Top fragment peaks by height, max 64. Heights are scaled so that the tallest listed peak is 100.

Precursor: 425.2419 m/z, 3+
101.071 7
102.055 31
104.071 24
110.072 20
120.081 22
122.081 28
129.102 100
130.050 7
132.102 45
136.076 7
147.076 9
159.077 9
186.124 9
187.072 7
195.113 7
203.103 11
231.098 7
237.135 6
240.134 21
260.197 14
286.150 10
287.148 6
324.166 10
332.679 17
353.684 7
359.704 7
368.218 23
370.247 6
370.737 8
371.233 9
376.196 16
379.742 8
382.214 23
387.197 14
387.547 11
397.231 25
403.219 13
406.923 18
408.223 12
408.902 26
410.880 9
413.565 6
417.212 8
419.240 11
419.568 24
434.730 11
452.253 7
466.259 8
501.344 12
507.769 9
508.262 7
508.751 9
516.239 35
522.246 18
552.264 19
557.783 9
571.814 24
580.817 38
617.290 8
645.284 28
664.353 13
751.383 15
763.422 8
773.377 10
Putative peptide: RETEEKLQKL, probability 99%
PTMs: none
Molecular formula: C54H96N16O19
Share of listed intensity explained: 32%
Backbone bonds with an ion: 7 of 9
Protein: ATPase MORC2 (MORC2, Q9Y6X9)
Species: Homo sapiens
Residues whose order the peaks leave open: R1-E2, L7-Q8
Labelled peaks: 101.071 immonium Q, 102.055 immonium E, 132.102 y1, 260.197 y2, 286.150 b2, 370.247 y3-H2O, 370.737 y6-H2O^2, 371.233 y3-NH3, 379.742 y6^2, 387.197 b3, 419.240 precursor-H2O^3, 419.568 precursor-NH3^3, 434.730 b7-H2O^2, 501.344 y4, 507.769 b8^2, 516.239 b4, 571.814 b9^2, 617.290 a5, 645.284 b5, 773.377 b6

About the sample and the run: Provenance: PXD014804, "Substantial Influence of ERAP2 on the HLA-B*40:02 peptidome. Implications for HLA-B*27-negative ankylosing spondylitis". The sample was obtained from Homo sapiens. Sample conditions: strain: HMy2.C1R transfected with HLA-B*40:02; material: B lymphoblastoid cells; extract: HLA class I-bound peptides (W6/32 immunoaffinity, acid elution). These are peptides measured without any protease digest. Fragmentation was carried out by HCD, with Q Exactive as the instrument.